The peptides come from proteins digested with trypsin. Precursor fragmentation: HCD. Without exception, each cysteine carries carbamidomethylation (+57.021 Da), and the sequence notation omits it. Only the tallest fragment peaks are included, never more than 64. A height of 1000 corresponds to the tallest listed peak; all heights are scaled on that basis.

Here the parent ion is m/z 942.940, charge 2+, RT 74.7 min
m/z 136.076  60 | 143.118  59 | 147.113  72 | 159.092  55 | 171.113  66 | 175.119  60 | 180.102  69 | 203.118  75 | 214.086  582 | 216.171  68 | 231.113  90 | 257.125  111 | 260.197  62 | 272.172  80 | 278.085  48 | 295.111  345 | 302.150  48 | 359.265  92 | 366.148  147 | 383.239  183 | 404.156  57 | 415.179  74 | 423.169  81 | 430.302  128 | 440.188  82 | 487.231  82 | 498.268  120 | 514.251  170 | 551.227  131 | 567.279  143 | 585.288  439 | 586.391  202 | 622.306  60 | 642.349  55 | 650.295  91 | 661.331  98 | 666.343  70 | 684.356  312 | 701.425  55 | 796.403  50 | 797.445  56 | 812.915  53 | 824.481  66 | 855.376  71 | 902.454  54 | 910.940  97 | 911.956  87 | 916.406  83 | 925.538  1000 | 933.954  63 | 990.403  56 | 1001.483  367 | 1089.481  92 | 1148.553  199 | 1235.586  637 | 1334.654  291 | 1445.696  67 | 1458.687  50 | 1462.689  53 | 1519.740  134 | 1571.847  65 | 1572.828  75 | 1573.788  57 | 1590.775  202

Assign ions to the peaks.
mz,ion
147.11,y1 +K
383.24,y3 +HV
498.27,y4 +D
661.33,y5 +Y
1001.48,y8 +GPW
1148.55,y9 +F
1235.59,y10 +S
1334.65,y11 +V
1519.74,y13 +GQ
1590.78,y14 +A
295.11,b2 +FM[Oxidation]
366.15,b3 +A
423.17,b4 +G
551.23,b5 +Q
650.30,b6 +V
1445.70,y12-17
231.11,b2-64
302.15,b3-64
487.23,b5-64
622.31,a6
910.94,prec-64^2
257.13,int. AGQ
136.08,immonium Y
159.09,immonium W

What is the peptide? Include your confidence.
- FM[Oxidation]AGQVSFGPWYDHVK 99%